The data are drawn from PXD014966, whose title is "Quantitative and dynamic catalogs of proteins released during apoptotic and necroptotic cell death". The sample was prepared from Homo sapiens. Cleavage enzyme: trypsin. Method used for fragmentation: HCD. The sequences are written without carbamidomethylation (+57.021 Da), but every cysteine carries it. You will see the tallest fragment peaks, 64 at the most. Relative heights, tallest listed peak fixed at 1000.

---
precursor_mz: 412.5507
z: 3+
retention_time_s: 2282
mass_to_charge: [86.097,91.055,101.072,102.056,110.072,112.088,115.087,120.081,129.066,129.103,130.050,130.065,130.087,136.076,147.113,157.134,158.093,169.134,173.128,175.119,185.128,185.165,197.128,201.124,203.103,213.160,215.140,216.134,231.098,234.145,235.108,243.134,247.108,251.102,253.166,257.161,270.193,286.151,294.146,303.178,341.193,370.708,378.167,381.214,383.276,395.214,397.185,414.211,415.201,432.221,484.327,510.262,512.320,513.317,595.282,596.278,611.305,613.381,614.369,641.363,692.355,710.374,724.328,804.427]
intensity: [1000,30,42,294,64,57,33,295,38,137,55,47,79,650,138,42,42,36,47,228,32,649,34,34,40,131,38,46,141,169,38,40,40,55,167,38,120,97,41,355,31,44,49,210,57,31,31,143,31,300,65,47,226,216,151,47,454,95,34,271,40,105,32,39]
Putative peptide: LRLEEYEQR
Est. probability: 99%
Mods: none | Theoretical neutral mass: 1234.6306 Da | Backbone bonds with an ion: 7 of 8 | Protein: Microtubule-actin cross-linking factor 1, isoforms 1/2/3/4/5 (MACF1, Q9UPN3) | Observed mass: 1234.630 Da
Marked peaks: 86.097 (imm L/I), 101.072 (imm Q), 102.056 (imm E), 112.088 (imm R-NH3), 136.076 (imm Y), 158.093 (y1-NH3), 175.119 (y1), 215.140 (internal-LE-CO), 243.134 (internal-LE), 253.166 (b2-NH3), 270.193 (b2), 286.151 (y2-NH3), 303.178 (y2), 383.276 (b3), 414.211 (y3-H2O), 432.221 (y3), 484.327 (a4), 512.320 (b4), 595.282 (y4), 641.363 (b5), 724.328 (y5), 804.427 (b6)